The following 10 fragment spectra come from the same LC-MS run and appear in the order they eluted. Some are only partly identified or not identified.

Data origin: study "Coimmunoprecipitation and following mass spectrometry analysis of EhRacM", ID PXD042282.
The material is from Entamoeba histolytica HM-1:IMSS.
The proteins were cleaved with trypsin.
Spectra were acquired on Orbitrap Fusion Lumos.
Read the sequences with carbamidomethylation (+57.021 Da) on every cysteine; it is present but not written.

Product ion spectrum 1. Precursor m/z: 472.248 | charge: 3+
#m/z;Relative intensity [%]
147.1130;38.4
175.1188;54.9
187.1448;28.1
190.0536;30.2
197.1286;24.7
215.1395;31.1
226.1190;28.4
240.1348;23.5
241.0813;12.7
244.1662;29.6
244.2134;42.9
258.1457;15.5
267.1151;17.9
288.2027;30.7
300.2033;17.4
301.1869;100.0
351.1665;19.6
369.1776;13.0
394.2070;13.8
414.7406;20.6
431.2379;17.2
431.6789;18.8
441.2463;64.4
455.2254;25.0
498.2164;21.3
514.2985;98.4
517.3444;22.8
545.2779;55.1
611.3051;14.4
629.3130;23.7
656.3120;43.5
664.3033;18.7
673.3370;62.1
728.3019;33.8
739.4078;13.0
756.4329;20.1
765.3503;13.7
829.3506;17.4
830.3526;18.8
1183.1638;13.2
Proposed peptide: EKEEIIQNQQR
Conf.: very strong
Not ruled out: none in contention
Intensity explained: 28%
Protein match: Uncharacterized protein (EHI_140150, C4M464)
Annotated peaks: 673.3370 (y5), 545.2779 (y4), 175.1188 (y1), 656.3120 (y5-NH3), 629.3130 (b5), 240.1348 (b2-H2O), 498.2164 (b4-H2O), 431.2379 (y3), 258.1457 (b2), 611.3051 (b5-H2O), 369.1776 (b3-H2O)

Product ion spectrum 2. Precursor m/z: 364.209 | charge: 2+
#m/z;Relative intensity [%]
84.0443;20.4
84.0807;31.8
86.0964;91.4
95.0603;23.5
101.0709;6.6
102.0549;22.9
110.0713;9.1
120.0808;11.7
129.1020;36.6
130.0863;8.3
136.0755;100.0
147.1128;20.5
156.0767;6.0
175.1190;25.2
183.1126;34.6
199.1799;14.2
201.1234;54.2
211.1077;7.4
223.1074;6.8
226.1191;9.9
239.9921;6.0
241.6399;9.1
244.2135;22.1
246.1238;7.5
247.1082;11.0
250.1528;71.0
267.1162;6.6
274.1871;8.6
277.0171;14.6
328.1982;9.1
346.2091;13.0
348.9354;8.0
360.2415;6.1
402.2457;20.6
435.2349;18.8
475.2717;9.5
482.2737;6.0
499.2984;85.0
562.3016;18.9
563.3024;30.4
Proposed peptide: none found

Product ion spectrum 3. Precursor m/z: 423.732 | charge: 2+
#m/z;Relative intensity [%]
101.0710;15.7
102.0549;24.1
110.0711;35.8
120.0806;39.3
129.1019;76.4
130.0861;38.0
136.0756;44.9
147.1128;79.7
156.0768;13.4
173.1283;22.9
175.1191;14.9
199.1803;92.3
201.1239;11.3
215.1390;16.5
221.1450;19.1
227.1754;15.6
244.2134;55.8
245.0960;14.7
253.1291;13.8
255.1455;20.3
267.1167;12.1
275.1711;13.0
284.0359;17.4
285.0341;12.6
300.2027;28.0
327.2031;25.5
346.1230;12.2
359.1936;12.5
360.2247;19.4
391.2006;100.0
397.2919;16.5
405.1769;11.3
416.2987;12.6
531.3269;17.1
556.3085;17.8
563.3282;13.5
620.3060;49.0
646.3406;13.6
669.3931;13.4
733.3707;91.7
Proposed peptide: ISEELQK
Conf.: weak
Not ruled out: none in contention
Annotated peaks: 733.3707 (y6), 147.1128 (y1), 129.1019 (y1-H2O), 130.0861 (y1-NH3), 102.0549 (E immonium), 173.1283 (a2), 101.0710 (Q immonium), 646.3406 (y5), 275.1711 (y2), 346.1230 (internal-SEE), 201.1239 (b2)

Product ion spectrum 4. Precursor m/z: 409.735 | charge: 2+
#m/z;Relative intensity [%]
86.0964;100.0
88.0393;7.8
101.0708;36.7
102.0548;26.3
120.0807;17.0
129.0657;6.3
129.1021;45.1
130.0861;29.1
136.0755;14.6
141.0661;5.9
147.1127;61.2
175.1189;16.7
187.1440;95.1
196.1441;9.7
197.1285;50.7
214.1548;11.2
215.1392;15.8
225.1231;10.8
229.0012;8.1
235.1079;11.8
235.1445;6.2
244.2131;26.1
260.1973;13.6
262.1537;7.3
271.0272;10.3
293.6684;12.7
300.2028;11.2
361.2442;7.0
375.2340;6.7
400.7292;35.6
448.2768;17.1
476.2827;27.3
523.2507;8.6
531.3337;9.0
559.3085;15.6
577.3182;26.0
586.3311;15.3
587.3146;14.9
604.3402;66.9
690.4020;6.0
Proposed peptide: QLESTLK
Conf.: very strong
Not ruled out: none in contention
Intensity explained: 65%
Protein match: dolichyl-diphosphooligosaccharide--protein glycotransferase (EHI_011940, C4LTI8)
Annotated peaks: 86.0964 (L/I immonium), 187.1440 (internal-TL-CO), 147.1127 (y1), 197.1285 (internal-TL-H2O), 129.1021 (y1-H2O), 101.0708 (a1), 400.7292 (prec-H2O++), 130.0861 (y1-NH3), 102.0548 (E immonium), 577.3182 (y5), 448.2768 (y4), 215.1392 (internal-TL), 559.3085 (y5-H2O), 260.1973 (y2), 214.1548 (a2), 225.1231 (b2-NH3), 361.2442 (y3), 690.4020 (y6)

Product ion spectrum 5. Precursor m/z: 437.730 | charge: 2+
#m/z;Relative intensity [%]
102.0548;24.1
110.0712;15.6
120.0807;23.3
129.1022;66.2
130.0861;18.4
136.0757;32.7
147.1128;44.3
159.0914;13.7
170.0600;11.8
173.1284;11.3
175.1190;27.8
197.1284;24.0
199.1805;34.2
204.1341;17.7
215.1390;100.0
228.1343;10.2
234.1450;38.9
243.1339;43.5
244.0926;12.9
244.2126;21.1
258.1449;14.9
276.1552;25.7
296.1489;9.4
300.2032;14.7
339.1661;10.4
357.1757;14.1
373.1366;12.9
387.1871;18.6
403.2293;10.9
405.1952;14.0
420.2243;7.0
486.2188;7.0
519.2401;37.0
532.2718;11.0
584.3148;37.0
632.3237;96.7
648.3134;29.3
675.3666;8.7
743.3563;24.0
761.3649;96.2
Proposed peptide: IELNEEK
Conf.: very strong
Not ruled out: none in contention
Intensity explained: 63%
Protein match: nucleoside-diphosphate kinase (EHI_104360, C4LZ47)
Annotated peaks: 215.1390 (a2), 632.3237 (y5), 761.3649 (y6), 129.1022 (y1-H2O), 147.1128 (y1), 243.1339 (b2), 519.2401 (y4), 276.1552 (y2), 102.0548 (E immonium), 743.3563 (y6-H2O), 387.1871 (y3-H2O), 130.0861 (y1-NH3), 258.1449 (y2-H2O), 357.1757 (internal-ELN), 405.1952 (y3), 244.0926 (internal-NE), 373.1366 (internal-NEE), 339.1661 (internal-ELN-H2O), 228.1343 (internal-LN), 486.2188 (internal-ELNE)

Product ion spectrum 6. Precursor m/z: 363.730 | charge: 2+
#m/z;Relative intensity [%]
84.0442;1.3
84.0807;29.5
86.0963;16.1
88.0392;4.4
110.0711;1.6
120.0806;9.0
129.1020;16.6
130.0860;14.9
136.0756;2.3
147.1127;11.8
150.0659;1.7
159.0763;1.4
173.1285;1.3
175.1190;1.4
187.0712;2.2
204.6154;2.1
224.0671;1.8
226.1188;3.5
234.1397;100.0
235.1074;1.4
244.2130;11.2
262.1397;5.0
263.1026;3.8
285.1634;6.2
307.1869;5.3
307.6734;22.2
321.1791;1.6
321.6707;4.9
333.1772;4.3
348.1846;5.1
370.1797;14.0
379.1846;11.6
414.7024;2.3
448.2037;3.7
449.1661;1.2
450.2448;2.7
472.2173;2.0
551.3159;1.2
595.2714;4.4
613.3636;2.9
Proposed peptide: no reliable match

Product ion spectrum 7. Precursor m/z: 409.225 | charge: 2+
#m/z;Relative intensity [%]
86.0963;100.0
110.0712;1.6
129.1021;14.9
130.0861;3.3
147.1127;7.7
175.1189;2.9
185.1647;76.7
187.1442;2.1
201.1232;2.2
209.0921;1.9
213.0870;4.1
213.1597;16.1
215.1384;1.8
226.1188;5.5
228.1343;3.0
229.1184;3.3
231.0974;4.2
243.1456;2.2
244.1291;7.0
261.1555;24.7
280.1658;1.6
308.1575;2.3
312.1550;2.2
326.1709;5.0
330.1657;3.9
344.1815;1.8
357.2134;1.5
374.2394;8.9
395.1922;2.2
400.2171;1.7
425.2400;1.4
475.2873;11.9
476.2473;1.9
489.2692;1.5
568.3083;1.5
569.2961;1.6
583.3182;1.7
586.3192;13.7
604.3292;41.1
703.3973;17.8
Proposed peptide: IDTLNNK
Conf.: very weak
Not ruled out: none in contention
Annotated peaks: 86.0963 (L/I immonium), 261.1555 (y2), 129.1021 (y1-H2O), 147.1127 (y1), 244.1291 (y2-NH3), 330.1657 (b3), 229.1184 (b2), 130.0861 (y1-NH3), 243.1456 (y2-H2O), 312.1550 (b3-H2O), 201.1232 (a2), 400.2171 (prec-H2O++), 425.2400 (b4-H2O)
Probable co-eluting peptide: LVETLNK (2+, m/z 408.74): 213.1597 (b2), 374.2394 (y3), 475.2873 (y4), 604.3292 (y5), 703.3973 (y6)

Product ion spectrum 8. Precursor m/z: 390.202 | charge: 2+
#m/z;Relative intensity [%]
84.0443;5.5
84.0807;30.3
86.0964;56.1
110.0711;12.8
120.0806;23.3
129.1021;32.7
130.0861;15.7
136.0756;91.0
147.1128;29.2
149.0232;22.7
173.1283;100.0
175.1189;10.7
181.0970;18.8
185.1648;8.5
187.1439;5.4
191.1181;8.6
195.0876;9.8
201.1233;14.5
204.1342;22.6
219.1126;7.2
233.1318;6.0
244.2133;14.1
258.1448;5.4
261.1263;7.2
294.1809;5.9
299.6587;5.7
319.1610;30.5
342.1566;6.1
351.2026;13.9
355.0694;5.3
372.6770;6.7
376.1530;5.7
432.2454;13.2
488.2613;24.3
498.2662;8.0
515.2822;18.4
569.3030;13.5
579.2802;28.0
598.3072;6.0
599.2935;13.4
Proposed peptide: no confident match

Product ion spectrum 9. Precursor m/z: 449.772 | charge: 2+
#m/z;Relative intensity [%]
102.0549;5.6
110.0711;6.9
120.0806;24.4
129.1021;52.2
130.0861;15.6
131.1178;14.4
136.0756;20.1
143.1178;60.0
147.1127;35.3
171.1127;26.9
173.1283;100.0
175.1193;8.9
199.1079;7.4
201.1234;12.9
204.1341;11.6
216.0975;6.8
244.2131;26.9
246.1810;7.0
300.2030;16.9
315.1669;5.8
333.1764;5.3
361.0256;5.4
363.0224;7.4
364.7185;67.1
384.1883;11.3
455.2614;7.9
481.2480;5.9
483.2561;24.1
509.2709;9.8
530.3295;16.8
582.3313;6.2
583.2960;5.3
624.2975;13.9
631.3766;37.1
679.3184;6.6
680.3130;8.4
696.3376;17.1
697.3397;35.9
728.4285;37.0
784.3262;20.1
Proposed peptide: AVPTANVVK
Conf.: strong
Not ruled out: none in contention
Intensity explained: 48%
Protein match: TNase-like domain-containing protein (EHI_005150, C4M0A8)
Annotated peaks: 364.7185 (y7++), 143.1178 (a2), 129.1021 (y1-H2O), 631.3766 (y6), 728.4285 (y7), 147.1127 (y1), 171.1127 (b2), 483.2561 (internal-PTANV), 530.3295 (y5), 130.0861 (y1-NH3), 384.1883 (internal-PTAN), 246.1810 (y2)

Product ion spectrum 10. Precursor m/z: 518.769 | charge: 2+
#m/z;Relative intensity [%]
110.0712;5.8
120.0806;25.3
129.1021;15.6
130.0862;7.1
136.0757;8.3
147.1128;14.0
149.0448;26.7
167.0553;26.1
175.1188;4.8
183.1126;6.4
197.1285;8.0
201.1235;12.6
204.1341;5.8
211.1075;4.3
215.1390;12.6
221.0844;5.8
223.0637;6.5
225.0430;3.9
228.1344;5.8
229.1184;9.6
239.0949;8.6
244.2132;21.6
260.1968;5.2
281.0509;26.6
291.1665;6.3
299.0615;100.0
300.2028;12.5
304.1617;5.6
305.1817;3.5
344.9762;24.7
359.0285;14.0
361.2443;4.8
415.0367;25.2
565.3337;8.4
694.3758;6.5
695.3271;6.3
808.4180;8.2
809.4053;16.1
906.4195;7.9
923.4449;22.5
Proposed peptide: INDEGFTIK
Conf.: very strong
Not ruled out: none in contention
Intensity explained: 26%
Protein match: DnaJ family protein (EHI_151260, C4LSG9)
Annotated peaks: 120.0806 (F immonium), 923.4449 (y8), 809.4053 (y7), 129.1021 (y1-H2O), 147.1128 (y1), 565.3337 (y5), 906.4195 (y8-NH3), 130.0862 (y1-NH3), 694.3758 (y6), 228.1344 (b2), 260.1968 (y2), 361.2443 (y3), 211.1075 (b2-NH3)